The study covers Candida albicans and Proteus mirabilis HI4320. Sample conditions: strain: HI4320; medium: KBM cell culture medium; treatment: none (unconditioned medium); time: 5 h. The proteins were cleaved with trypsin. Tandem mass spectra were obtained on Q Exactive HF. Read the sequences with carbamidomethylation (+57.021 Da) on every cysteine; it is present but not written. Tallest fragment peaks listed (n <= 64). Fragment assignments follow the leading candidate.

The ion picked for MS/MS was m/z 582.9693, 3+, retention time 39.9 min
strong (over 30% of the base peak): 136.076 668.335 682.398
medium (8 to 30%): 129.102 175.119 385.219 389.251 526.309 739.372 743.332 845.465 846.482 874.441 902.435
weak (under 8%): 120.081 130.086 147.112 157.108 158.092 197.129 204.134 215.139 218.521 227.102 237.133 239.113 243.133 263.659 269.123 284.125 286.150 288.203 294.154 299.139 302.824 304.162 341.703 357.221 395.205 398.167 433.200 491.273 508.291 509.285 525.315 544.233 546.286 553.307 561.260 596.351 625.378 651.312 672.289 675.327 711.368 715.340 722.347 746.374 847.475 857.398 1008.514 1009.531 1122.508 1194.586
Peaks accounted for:
m/z 136.076: immonium Y
m/z 157.108: y1-H2O
m/z 158.092: y1-NH3
m/z 175.119: y1
m/z 197.129: int. VP
m/z 215.139: int. TL
m/z 237.133: int. VH
m/z 239.113: int. HT
m/z 263.659: y4++
m/z 269.123: b2-NH3
m/z 284.125: int. PAD
m/z 286.150: b2
m/z 288.203: y2
m/z 294.154: int. GVH
m/z 341.703: y6++
m/z 357.221: a3
m/z 385.219: b3
m/z 389.251: y3
m/z 395.205: int. GVHT
m/z 398.167: int. AYY
m/z 509.285: y4-NH3
m/z 525.315: a5
m/z 526.309: y4
m/z 553.307: b5
m/z 625.378: y5
m/z 651.312: b6-NH3
m/z 668.335: b6
m/z 682.398: y6
m/z 722.347: b7-NH3
m/z 739.372: b7
m/z 845.465: y7
m/z 874.441: a8
m/z 902.435: b8
m/z 1008.514: y8
m/z 1122.508: b10
m/z 1194.586: y10
Candidate sequences:
  REVPADAYYGVHTLR - 0.99
Elemental formula: C78H119N23O23
Intensity explained: 78%
Cleavages seen: 12 of 14
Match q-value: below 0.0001
Source protein: Aspartate ammonia-lyase (aspA, B4EXE5)
Order taken from the database: R1-E2, P4-A5
Looks chimeric with: REEEQAMQAEIEER (3+, m/z 583.27): y2 304.162, b4 544.233, y4 546.286, b5 672.289, y5 675.327, b6 743.332